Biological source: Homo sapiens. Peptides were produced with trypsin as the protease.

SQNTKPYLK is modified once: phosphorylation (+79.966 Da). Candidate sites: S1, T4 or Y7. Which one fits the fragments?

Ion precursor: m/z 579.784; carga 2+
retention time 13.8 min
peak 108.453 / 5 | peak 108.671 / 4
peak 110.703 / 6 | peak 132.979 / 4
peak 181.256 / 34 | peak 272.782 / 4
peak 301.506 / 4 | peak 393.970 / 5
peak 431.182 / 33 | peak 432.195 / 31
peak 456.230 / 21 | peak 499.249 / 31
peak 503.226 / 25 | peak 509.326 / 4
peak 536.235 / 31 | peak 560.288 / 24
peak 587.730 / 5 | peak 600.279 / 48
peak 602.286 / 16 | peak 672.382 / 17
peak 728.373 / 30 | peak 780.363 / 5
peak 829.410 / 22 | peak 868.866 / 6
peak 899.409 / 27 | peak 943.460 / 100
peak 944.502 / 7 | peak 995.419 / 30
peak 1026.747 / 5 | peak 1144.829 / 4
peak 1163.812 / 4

A modification at Y7 accounts for b(4) at 431.182, y(4) at 600.279 and y(5) at 728.373, whereas one at T4 does not. On the basis of b(4) at 431.182, y(4) at 600.279 and y(7) at 943.460, the site that fits is Y7, not S1. Localized to Y7: SQNTKPY[+79.9663]LK.

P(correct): 0.99
Fragment annotation:
503.226: y(3)
600.279: y(4)
728.373: y(5)
829.410: y(6)
943.460: y(7)
431.182: b(4)
995.419: b(8)-NH3